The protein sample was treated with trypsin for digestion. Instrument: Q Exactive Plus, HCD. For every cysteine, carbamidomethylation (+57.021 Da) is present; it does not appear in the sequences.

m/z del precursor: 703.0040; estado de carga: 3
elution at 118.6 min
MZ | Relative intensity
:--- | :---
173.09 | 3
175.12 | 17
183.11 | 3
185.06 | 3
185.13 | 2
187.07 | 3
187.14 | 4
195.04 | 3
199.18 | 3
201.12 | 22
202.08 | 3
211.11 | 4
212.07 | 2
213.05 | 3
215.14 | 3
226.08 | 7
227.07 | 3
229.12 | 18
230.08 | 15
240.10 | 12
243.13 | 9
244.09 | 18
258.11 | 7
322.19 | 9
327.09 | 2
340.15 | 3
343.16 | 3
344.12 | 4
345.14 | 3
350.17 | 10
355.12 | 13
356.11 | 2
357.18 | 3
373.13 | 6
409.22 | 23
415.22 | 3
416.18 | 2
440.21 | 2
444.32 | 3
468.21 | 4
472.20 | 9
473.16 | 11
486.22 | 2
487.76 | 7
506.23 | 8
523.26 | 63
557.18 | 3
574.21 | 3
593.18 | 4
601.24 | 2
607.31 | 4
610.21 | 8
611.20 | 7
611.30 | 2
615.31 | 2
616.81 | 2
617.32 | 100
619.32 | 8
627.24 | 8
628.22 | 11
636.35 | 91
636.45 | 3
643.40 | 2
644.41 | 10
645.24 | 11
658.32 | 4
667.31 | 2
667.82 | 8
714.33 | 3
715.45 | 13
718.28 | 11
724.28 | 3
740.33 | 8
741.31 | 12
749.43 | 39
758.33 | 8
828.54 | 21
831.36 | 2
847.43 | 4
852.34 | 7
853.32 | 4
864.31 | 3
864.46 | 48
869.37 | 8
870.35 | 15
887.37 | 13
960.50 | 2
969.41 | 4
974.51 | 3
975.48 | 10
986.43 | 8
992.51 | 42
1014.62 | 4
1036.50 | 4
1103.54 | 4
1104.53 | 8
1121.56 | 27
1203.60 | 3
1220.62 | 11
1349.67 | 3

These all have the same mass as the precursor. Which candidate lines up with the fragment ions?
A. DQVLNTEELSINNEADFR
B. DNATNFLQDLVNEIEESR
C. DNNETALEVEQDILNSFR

DNNETALEVEQDILNSFR, choice C. Matched ions (b and y): 4 for A, 4 for B and 18 for C.

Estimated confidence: near certain
Peak annotations: int TA 173.09, y(1) 175.12, int AL 185.13, int EV-CO 201.12, a(2) 202.08, int EV-H2O 211.11, b(2)-H2O 212.07, b(2)-NH3 213.05, int LE-CO 215.14, int NE-H2O 226.08, int EV 229.12, b(2) 230.08, int EQ-H2O 240.10, int LE 243.13, int NE 244.09, int EQ 258.11, y(2) 322.19, b(3)-NH3 327.09, b(3) 344.12, int NET 345.14, int EQD-H2O 355.12, int VEQ 357.18, int EQD 373.13, y(3) 409.22, int ETAL 415.22, int VEQD 472.20, b(4) 473.16, int EVEQ 486.22, y(8)-H2O²⁺ 487.76, y(4)-NH3 506.23, y(4) 523.26, b(5)-NH3 557.18, b(5) 574.21, y(5)-NH3 619.32, b(6)-H2O 627.24, b(6)-NH3 628.22, y(5) 636.35, b(6) 645.24, b(7)-NH3 741.31, y(6) 749.43, b(7) 758.33, y(7)-NH3 847.43, y(7) 864.46, b(8)-H2O 869.37, b(8)-NH3 870.35, b(8) 887.37, b(9)-NH3 969.41, y(8)-H2O 974.51, y(8)-NH3 975.48, y(8) 992.51, y(9)-H2O 1103.54, y(9)-NH3 1104.53, y(9) 1121.56, y(10)-NH3 1203.60, y(10) 1220.62, y(11) 1349.67